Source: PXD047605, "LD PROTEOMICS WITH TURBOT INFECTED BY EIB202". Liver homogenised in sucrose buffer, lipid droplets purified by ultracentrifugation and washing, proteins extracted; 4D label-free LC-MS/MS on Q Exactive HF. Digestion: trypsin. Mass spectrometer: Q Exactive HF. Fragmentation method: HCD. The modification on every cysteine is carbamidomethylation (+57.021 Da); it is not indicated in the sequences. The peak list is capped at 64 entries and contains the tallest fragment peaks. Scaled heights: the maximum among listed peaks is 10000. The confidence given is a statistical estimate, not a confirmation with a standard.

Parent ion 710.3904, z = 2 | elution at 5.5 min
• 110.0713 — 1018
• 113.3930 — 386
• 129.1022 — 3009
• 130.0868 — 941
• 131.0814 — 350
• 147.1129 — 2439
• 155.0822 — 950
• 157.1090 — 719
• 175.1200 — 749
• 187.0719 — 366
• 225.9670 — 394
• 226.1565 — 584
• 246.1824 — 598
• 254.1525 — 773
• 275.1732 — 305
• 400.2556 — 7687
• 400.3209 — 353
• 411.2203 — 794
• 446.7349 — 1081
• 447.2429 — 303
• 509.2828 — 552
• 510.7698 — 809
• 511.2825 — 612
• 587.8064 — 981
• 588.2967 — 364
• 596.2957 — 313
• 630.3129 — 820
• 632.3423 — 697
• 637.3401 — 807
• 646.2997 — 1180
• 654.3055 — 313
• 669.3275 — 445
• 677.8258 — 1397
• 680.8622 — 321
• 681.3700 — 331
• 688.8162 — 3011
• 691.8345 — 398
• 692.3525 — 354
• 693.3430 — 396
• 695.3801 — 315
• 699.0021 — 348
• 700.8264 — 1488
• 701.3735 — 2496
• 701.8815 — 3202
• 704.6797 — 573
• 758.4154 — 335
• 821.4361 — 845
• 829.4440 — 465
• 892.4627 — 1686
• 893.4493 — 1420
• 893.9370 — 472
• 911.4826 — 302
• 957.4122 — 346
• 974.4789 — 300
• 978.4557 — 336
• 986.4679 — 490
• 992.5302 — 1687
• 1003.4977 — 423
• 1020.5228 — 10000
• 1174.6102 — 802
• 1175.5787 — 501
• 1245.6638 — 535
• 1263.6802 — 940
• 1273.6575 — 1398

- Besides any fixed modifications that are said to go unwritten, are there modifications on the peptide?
  Nope.

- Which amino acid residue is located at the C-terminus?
  Lysine, i.e. K.

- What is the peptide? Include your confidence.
  RPPASPGSAAQPGVK
How sure: 99%

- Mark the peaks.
  147.1129 y1, 246.1824 y2, 400.2556 y4, 911.4826 y10, 1263.6802 y14, 632.3423 y14++, 509.2828 b5, 821.4361 b9, 411.2203 b9++, 892.4627 b10, 446.7349 b10++, 1020.5228 b11, 510.7698 b11++, 1174.6102 b13, 587.8064 b13++, 1273.6575 b14, 637.3401 b14++, 129.1022 y1-H2O, 130.0868 y1-NH3, 511.2825 y5-NH3, 447.2429 y10-H2O++, 1245.6638 y14-H2O, 1003.4977 b11-NH3, 992.5302 a11, 701.3735 precursor-H2O++, 701.8815 precursor-NH3++, 155.0822 internal-PG, 254.1525 internal-PGV